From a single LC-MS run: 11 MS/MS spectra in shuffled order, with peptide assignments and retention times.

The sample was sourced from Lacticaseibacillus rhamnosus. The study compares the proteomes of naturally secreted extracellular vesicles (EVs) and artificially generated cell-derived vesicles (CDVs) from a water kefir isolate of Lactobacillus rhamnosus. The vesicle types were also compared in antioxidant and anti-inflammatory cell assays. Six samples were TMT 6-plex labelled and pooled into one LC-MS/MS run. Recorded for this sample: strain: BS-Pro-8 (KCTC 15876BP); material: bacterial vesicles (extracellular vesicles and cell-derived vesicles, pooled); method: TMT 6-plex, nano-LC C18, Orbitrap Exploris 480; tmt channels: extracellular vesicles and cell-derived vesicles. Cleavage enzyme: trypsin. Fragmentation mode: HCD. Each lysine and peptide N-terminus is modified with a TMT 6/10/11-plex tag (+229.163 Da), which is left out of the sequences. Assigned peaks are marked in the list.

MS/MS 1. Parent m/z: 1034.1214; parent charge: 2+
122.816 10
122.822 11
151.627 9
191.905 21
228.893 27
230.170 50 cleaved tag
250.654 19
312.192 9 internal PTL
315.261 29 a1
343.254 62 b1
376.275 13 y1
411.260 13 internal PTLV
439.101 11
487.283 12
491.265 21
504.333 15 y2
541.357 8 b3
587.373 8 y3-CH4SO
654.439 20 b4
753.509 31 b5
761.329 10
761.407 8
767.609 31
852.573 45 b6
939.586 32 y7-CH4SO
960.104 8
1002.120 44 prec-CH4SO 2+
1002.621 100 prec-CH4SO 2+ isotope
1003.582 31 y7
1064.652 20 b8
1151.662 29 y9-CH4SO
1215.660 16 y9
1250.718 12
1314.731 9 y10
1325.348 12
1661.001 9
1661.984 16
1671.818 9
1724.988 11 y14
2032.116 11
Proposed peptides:
#1 LPTLVVPDPLAAM[+15.9949]QK (confidence 99%)
Retention time: 144.7 min

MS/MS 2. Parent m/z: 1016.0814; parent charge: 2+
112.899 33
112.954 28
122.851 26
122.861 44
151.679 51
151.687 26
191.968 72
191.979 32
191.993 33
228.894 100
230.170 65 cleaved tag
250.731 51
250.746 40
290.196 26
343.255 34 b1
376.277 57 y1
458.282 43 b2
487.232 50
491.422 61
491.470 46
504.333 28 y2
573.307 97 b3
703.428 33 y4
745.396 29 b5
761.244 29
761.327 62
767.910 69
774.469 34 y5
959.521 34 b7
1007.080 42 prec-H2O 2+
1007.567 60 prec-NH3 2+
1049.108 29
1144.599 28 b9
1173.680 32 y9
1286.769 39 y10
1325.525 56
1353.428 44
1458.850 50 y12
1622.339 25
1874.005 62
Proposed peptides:
#1 LDDATLTGQLAAQQK (confidence 99%)
Retention time: 107.8 min

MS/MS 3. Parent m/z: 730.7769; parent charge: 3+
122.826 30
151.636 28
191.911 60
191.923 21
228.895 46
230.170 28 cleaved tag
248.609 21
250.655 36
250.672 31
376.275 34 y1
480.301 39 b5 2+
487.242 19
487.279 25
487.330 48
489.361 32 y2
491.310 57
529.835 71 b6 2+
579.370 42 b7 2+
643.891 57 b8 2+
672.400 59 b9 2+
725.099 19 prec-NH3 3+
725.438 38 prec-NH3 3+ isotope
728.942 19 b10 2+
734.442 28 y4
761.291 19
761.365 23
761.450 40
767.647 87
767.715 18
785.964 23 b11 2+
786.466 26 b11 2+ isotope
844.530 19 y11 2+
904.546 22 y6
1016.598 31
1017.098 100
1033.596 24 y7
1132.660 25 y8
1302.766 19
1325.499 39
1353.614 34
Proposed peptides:
#1 SADKVVVEGINMIK (confidence 99%)
Retention time: 139.5 min

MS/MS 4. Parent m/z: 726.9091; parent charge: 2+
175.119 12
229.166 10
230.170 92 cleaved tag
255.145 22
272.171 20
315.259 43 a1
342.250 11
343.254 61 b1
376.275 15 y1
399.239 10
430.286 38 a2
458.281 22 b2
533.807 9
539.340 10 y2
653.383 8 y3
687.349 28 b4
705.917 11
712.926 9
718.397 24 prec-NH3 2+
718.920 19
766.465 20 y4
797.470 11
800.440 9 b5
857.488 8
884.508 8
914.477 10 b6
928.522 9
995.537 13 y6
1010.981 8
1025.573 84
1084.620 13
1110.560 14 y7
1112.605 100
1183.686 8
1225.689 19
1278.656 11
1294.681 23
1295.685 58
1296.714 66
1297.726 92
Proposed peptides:
#1 IDNDLNYK (confidence 99%)
Retention time: 82.6 min

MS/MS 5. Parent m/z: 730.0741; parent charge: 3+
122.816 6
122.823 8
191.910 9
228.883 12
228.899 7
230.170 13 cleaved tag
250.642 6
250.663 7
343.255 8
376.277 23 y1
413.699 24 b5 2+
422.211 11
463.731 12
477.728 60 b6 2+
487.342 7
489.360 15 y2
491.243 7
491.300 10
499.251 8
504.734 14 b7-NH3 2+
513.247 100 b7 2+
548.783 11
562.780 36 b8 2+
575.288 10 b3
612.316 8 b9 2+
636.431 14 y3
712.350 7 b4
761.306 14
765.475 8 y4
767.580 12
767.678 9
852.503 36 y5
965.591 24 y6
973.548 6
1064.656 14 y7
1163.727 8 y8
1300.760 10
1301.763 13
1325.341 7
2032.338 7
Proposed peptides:
#1 DETHNQAVVLSEFLK (confidence 99%)
Retention time: 124.1 min

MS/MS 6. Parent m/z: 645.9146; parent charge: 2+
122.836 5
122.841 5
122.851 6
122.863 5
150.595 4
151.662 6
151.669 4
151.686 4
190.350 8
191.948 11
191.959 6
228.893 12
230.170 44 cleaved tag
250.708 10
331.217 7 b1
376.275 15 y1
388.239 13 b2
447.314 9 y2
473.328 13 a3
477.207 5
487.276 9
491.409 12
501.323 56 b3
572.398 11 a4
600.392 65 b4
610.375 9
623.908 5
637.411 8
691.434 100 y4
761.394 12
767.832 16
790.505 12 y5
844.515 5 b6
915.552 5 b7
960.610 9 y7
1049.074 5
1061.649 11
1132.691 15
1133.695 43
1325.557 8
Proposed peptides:
#1 TGLVPFAK (confidence 99%)
Retention time: 109.3 min

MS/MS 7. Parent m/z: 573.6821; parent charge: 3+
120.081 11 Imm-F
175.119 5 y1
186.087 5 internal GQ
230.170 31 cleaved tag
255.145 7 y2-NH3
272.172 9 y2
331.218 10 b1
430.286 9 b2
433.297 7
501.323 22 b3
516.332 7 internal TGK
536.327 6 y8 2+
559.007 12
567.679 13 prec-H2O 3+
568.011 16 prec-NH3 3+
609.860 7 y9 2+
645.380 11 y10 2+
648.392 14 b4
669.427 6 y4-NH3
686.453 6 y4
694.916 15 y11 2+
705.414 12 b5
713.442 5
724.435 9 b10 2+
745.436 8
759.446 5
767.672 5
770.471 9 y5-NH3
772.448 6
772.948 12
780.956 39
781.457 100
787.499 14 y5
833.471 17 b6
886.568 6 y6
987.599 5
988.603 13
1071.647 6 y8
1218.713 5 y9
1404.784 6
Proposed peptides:
#1 TVAFGQVTGKPR (confidence 99%)
Retention time: 70.7 min

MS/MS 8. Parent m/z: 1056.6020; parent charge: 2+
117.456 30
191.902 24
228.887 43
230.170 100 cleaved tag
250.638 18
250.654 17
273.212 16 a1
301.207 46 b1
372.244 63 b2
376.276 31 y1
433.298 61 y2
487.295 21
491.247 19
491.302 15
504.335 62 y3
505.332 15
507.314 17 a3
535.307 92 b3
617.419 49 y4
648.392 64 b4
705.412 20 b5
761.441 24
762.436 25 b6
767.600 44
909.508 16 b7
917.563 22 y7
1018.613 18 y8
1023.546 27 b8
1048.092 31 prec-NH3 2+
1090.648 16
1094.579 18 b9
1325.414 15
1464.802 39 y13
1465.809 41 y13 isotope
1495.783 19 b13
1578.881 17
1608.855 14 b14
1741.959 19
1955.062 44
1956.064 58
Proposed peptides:
#1 AAYIGGFNATSNVLAGK (confidence 99%)
Retention time: 124.1 min

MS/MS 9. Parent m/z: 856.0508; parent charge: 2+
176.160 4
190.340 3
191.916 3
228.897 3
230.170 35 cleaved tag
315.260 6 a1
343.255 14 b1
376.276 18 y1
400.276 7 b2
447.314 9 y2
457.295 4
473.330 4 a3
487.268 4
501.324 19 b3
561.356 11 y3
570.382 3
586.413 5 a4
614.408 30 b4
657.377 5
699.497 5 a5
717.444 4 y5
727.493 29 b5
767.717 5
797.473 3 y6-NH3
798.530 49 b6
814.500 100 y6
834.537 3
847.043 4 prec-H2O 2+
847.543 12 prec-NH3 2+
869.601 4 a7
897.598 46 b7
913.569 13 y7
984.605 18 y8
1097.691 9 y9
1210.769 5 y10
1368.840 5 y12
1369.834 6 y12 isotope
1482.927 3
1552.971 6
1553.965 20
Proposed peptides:
#1 LGTLIAVPGVNAK (confidence 99%)
Retention time: 137.5 min

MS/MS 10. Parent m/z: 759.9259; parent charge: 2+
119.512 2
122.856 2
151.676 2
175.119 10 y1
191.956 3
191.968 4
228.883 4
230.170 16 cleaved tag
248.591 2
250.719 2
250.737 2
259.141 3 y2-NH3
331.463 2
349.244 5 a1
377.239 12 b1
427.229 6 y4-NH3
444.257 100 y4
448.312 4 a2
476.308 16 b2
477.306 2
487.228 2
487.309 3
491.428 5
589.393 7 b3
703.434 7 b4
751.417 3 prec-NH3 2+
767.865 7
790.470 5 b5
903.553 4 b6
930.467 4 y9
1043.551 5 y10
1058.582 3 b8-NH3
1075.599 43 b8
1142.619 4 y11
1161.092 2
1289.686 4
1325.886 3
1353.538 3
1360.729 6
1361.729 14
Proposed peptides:
#1 FVINSLGDPATR (confidence 99%)
Retention time: 112.0 min

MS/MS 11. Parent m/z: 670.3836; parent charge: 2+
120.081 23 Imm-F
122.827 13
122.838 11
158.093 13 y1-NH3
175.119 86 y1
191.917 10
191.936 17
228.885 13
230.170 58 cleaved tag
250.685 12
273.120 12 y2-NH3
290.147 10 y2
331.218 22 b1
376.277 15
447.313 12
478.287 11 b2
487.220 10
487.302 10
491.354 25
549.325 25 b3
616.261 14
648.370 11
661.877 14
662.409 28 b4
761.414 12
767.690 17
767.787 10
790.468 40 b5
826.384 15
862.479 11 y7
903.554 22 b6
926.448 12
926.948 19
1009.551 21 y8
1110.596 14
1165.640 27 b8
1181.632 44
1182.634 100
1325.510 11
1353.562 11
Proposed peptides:
#1 TFALQLFDR (confidence 99%)
Retention time: 135.7 min